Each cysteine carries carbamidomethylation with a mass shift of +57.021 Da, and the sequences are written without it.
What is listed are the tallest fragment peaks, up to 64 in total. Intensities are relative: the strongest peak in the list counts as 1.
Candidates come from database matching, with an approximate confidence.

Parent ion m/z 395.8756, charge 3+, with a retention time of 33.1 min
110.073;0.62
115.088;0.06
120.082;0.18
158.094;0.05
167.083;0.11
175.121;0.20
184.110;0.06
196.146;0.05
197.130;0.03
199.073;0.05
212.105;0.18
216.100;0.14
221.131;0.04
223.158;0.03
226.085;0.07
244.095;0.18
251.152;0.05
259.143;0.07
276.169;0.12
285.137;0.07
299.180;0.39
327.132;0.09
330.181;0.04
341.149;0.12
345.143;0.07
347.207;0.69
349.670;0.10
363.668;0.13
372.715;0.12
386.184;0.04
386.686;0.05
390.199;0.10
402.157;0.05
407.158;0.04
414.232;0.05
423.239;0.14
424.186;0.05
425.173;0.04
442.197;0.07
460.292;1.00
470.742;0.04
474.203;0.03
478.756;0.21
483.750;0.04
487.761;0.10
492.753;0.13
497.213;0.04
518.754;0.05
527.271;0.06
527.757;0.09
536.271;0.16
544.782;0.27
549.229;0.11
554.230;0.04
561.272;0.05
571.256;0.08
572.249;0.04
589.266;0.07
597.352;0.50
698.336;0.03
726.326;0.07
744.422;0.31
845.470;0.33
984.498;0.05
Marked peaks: [(175.121, "y1+ +R"), (276.169, "y2+ +T"), (347.207, "y3+ +A"), (460.292, "y4+ +L"), (597.352, "y5+ +H"), (299.180, "y5++"), (744.422, "y6+ +F"), (372.715, "y6++"), (845.470, "y7+ +T"), (423.239, "y7++"), (487.761, "y8++ +E"), (544.782, "y9++ +N"), (212.105, "b2+ +PN"), (341.149, "b3+ +E"), (442.197, "b4+ +T"), (589.266, "b5+ +F"), (726.326, "b6+ +H"), (363.668, "b6++"), (158.094, "y1-NH3+"), (259.143, "y2-NH3+"), (330.181, "y3-NH3+"), (414.232, "y7-H2O++"), (478.756, "y8-H2O++"), (536.271, "y9-NH3++"), (424.186, "b4-H2O+"), (425.173, "b4-NH3+"), (571.256, "b5-H2O+"), (184.110, "a2+"), (561.272, "a5+"), (698.336, "a6+"), (390.199, "precursor-NH3+++"), (216.100, "internal NE-CO"), (223.158, "internal HL-CO"), (226.085, "internal NE-H2O"), (244.095, "internal NE"), (251.152, "internal HL"), (285.137, "internal FH"), (327.132, "internal NET-H2O"), (345.143, "internal NET"), (386.184, "internal TFH"), (110.073, "immonium H"), (120.082, "immonium F")]
Call: PNETFHLATR
How sure: secure, 99%
PTMs: none | Explained intensity: 85% | Bond coverage: 9 of 9 | Measured neutral mass: 1184.605 Da

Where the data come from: The sample analysed here came from Homo sapiens. Proteins were subjected to digestion with trypsin. Tandem mass spectra were obtained by HCD.